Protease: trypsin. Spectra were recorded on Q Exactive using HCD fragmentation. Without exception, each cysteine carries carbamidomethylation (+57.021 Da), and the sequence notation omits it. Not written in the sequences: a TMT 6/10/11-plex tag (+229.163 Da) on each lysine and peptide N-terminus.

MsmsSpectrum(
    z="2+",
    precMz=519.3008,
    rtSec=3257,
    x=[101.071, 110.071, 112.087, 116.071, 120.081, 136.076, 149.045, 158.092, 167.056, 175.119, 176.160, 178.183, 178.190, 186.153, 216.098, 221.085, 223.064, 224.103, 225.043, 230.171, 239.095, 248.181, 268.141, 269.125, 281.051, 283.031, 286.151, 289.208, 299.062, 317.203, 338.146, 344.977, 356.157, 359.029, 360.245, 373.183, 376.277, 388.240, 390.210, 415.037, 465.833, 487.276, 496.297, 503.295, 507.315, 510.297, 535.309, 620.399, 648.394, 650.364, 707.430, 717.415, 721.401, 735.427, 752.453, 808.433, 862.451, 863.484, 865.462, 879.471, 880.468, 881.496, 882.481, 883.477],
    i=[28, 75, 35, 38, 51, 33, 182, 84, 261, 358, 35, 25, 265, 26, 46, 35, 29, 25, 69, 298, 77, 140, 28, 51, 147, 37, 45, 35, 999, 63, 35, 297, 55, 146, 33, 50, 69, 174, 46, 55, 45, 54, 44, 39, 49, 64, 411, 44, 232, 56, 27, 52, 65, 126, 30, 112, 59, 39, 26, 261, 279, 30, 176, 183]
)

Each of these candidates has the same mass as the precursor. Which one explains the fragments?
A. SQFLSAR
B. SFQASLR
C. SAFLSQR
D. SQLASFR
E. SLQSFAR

The answer is C.

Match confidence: near certain
Peak assignments: [(535.309, "b3"), (175.119, "y1"), (230.171, "whole tag"), (648.394, "b4"), (388.240, "b2"), (735.427, "b5"), (158.092, "y1-NH3"), (721.401, "y6"), (510.297, "precursor-H2O++"), (317.203, "b1"), (650.364, "y5"), (717.415, "b5-H2O"), (120.081, "immonium F"), (373.183, "y3-NH3"), (507.315, "a3"), (390.210, "y3"), (286.151, "y2-NH3"), (620.399, "a4"), (863.484, "b6"), (503.295, "y4"), (289.208, "a1"), (112.087, "immonium R-NH3"), (360.245, "a2"), (101.071, "immonium Q"), (707.430, "a5")]